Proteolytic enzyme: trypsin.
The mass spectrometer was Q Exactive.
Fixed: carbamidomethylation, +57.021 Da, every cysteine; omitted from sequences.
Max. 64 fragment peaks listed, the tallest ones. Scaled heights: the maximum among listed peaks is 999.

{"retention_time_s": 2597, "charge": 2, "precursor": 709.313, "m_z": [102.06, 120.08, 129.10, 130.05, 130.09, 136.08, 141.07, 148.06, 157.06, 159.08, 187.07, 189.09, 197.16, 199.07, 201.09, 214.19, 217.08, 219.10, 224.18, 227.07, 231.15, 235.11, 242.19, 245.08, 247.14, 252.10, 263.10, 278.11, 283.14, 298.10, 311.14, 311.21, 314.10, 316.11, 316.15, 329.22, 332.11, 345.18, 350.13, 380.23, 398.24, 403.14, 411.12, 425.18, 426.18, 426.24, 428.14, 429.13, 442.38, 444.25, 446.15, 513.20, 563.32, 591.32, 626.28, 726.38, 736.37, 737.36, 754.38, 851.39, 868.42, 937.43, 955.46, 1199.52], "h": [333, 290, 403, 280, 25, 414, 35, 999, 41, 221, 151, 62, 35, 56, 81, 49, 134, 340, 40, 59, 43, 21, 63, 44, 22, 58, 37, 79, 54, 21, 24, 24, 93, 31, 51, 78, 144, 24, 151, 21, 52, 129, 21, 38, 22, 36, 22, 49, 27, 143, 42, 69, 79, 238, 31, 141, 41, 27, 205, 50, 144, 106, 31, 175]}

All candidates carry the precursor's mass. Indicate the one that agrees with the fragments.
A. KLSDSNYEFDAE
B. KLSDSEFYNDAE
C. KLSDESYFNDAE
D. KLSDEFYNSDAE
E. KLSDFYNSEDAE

Option E: KLSDFYNSEDAE. Matched b and y ions per candidate: 7 for A, 6 for B, 6 for C, 6 for D and 10 for E.

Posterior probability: 0.99
Peak annotations:
| m/z | ion |
|---|---|
| 148.06 | y1 |
| 136.08 | imm(Y) |
| 219.10 | y2 |
| 102.06 | imm(E) |
| 120.08 | imm(F) |
| 130.05 | y1-H2O |
| 591.32 | b5 |
| 159.08 | DA-CO internal |
| 754.38 | b6 |
| 1199.52 | b10 |
| 187.07 | DA internal |
| 350.13 | SDF internal |
| 868.42 | b7 |
| 332.11 | SED internal |
| 444.25 | b4 |
| 726.38 | a6 |
| 217.08 | SE internal |
| 403.14 | SEDA internal |
| 314.10 | SED-H2O internal |
| 201.09 | y2-H2O |
| 563.32 | a5 |
| 278.11 | YN internal |
| 329.22 | b3 |
| 513.20 | SDFY internal |
| 242.19 | b2 |
| 189.09 | SE-CO internal |
| 227.07 | ED-H2O internal |
| 199.07 | SE-H2O internal |
| 283.14 | FY-CO internal |
| 316.15 | LSD internal |
| 851.39 | b7-NH3 |
| 214.19 | a2 |
| 245.08 | ED internal |
| 446.15 | NSED internal |
| 736.37 | b6-H2O |
| 224.18 | b2-H2O |
| 425.18 | FYN internal |
| 263.10 | DF internal |
| 426.24 | b4-H2O |
| 316.11 | y3-H2O |
| 955.46 | b8 |
| 311.14 | FY internal |
| 311.21 | b3-H2O |
| 235.11 | DF-CO internal |